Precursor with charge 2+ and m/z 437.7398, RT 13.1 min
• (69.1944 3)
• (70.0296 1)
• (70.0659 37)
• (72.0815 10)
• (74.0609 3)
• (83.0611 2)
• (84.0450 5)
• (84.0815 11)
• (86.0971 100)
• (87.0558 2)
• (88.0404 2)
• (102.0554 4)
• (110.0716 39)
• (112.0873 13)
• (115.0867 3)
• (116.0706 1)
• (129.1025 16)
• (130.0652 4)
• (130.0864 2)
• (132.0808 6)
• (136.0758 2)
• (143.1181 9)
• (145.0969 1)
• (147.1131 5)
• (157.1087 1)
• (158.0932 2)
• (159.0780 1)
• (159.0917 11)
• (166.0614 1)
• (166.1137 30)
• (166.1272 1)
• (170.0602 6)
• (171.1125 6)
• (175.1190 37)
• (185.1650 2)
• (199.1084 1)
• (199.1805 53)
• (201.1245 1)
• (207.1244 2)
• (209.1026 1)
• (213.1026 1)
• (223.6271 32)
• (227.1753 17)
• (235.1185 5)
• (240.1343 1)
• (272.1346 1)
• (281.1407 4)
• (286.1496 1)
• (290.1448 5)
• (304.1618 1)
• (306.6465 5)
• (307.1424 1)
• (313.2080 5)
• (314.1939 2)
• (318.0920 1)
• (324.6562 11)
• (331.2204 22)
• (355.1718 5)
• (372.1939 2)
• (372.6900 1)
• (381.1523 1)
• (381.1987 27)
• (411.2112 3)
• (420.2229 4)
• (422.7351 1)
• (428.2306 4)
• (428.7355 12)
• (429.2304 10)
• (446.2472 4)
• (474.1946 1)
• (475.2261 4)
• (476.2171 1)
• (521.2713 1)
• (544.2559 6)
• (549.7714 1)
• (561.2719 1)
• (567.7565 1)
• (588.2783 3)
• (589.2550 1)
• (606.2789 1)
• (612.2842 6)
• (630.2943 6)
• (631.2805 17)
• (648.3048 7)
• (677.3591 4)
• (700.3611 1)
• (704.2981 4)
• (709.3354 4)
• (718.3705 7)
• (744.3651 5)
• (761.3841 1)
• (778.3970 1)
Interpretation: LLSDDRR (prob. 0.99)
Chemical formula: C35H63N13O13; Precursor error: -2.0 ppm; Backbone bonds with an ion: 6 of 6; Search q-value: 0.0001; Neutral mass: 873.465 Da; Residues the ladder does not order: none
Interpreted peaks:
175.1190 y1
331.2204 y2
446.2472 y3
561.2719 y4
281.1407 y4 2+
648.3048 y5
324.6562 y5 2+
761.3841 y6
381.1987 y6 2+
227.1753 b2
429.2304 b4
544.2559 b5
700.3611 b6
157.1087 y1-H2O
158.0932 y1-NH3
313.2080 y2-H2O
314.1939 y2-NH3
428.2306 y3-H2O
272.1346 y4-H2O 2+
630.2943 y5-H2O
631.2805 y5-NH3
744.3651 y6-NH3
372.1939 y6-H2O 2+
372.6900 y6-NH3 2+
199.1805 a2
428.7355 prec-H2O 2+
201.1245 internal LS
318.0920 internal SDD
474.1946 internal SDDR
86.0971 imm. L/I
88.0404 imm. D
112.0873 imm. R-NH3

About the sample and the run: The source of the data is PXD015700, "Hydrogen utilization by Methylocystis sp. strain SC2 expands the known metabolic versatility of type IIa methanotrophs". In terms of species, the sample is from Methylocystis hydrogenophila. Conditions of this sample: strain: SC2; material: cells. The sample was digested using trypsin. Measurements were performed with Q Exactive as the instrument.